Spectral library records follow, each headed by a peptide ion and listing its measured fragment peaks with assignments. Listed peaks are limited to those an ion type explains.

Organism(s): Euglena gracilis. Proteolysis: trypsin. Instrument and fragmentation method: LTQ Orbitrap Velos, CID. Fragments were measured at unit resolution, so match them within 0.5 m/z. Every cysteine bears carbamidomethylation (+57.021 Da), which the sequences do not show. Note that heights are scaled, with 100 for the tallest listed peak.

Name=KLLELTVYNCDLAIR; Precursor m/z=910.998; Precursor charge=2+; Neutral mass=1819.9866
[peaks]
peak 337.43 3 b3-H2O
peak 359.30 3 y3
peak 472.42 15 y4
peak 473.38 3 y4 iso1
peak 570.46 5 y5-NH3
peak 579.55 3 b5-H2O
peak 587.48 3 y5
peak 597.52 10 b5
peak 598.69 3 b5 iso1
peak 680.53 9 b6-H2O
peak 698.55 6 b6
peak 747.48 11 y6
peak 748.47 7 y6 iso1
peak 769.61 4 a7
peak 779.60 14 b7-H2O
peak 797.63 22 b7
peak 798.67 8 b7 iso1
peak 844.58 4 y7-NH3
peak 861.50 29 y7
peak 862.60 19 y7 iso1
peak 942.73 3 b8-H2O
peak 960.65 8 b8
peak 961.69 4 b8 iso1
peak 1006.59 6 y8-H2O
peak 1024.54 100 y8
peak 1025.58 47 y8 iso1
peak 1074.73 4 b9
peak 1123.60 43 y9
peak 1124.66 23 y9 iso1
peak 1207.77 3 y10-NH3
peak 1208.59 3 y10-NH3 iso1
peak 1224.72 71 y10
peak 1225.70 30 y10 iso1
peak 1234.70 3 b10
peak 1337.86 25 y11
peak 1338.85 18 y11 iso1
peak 1349.72 10 b11
peak 1350.79 7 b11 iso1
peak 1462.82 3 b12
peak 1466.90 9 y12
peak 1534.01 4 b13
peak 1579.96 10 y13
peak 1580.89 8 y13 iso1
peak 1647.09 3 b14
peak 1693.10 5 y14
peak 1694.00 5 y14 iso1
Estimated probability: 0.99

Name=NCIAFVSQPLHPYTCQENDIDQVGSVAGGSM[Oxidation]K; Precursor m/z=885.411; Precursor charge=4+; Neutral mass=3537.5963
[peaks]
peak 275.23 7 b2
peak 381.20 5 y3
peak 388.19 6 b3
peak 431.28 6 a4
peak 459.39 8 b4
peak 495.35 23 y5
peak 566.38 31 y6
peak 567.45 5 y6 iso1
peak 606.49 10 b5
peak 665.40 10 y7
peak 705.41 13 b6
peak 752.55 13 y8
peak 775.48 5 b7-NH3
peak 791.56 15 y9-H2O
peak 809.44 100 y9
peak 902.62 5 b8-H2O
peak 903.59 9 b8-NH3
peak 920.57 9 b8
peak 921.56 5 b8 iso1
peak 945.81 19 y26+++
peak 1018.65 6 y11-H2O
peak 1027.76 11 y28+++
peak 1051.43 16 y29+++
peak 1080.91 10 b18++
peak 1089.30 20 y30+++
peak 1136.81 15 y21++
peak 1138.45 35 b19++
peak 1151.75 12 y12
peak 1195.01 23 b20++
Estimated probability: 0.99

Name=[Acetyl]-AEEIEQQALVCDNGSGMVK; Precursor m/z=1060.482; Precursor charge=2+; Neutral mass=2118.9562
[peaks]
peak 372.26 3 b3
peak 434.29 3 y4
peak 485.26 7 b4
peak 521.29 5 y5
peak 578.35 5 y6
peak 614.30 8 b5
peak 692.43 8 y7
peak 742.30 5 b6
peak 807.40 13 y8
peak 808.46 4 y8 iso1
peak 870.43 9 b7
peak 941.46 99 b8
peak 942.56 45 b8 iso1
peak 949.46 9 y9-H2O
peak 967.45 100 y9
peak 968.45 33 y9 iso1
peak 1136.66 4 b10-NH3
peak 1153.54 100 b10
peak 1154.64 34 b10 iso1
peak 1161.60 6 y11-H2O
peak 1179.69 19 y11
peak 1180.67 11 y11 iso1
peak 1250.64 17 y12
peak 1251.77 7 y12 iso1
peak 1313.78 4 b11
peak 1314.79 4 b11 iso1
peak 1599.69 5 b14
peak 1635.88 4 y15
Estimated probability: 0.99

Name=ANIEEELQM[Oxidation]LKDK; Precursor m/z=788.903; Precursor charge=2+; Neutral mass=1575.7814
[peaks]
peak 262.26 20 y2
peak 503.46 24 y4
peak 650.51 22 y5
peak 686.32 22 b6
peak 696.57 100 y11++
peak 753.64 26 y12++
peak 760.49 33 y6-H2O
peak 761.48 39 y6-NH3
peak 891.59 55 y7
peak 892.62 29 y7 iso1
peak 1002.58 25 y8-H2O
peak 1020.63 44 y8
peak 1021.65 33 y8 iso1
peak 1149.68 57 y9
peak 1150.64 40 y9 iso1
peak 1278.75 55 y10
peak 1279.72 30 y10 iso1
peak 1430.77 28 b12
peak 1431.78 17 b12 iso1
Estimated probability: 0.99